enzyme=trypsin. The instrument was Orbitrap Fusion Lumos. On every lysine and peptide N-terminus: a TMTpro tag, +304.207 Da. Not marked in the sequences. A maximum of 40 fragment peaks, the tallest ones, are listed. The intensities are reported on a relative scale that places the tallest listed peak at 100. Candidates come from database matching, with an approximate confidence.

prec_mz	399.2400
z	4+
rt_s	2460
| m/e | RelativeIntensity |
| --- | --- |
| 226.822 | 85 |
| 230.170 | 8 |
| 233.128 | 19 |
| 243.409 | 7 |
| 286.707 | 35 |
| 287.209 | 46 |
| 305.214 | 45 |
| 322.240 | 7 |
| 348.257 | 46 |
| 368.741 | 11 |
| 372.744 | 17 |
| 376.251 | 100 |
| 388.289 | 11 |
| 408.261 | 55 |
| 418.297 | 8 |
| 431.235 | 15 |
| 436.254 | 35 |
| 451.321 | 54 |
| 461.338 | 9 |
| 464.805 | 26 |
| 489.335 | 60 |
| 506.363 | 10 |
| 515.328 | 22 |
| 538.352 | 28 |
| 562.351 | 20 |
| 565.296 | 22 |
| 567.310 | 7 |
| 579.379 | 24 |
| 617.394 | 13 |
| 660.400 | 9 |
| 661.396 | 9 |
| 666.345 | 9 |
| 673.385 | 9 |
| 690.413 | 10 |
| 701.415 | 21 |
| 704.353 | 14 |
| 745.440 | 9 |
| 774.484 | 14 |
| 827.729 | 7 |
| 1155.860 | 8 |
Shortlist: {"METIAKHR": "99%"}
Formula: C57[13C]14H122N16[15N]4O18S | Calculated monoisotopic mass: 1592.9318 Da | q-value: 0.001 | Precursor neutral mass: 1592.931 Da | Residues whose order the peaks leave open: K6-R8
Assignments: 372.744 (y3++), 408.261 (y4++), 464.805 (y5++), 515.328 (y6++), 436.254 (b1), 565.296 (b2), 666.345 (b3), 701.415 (b7-H2O++), 305.214 (cleaved tag)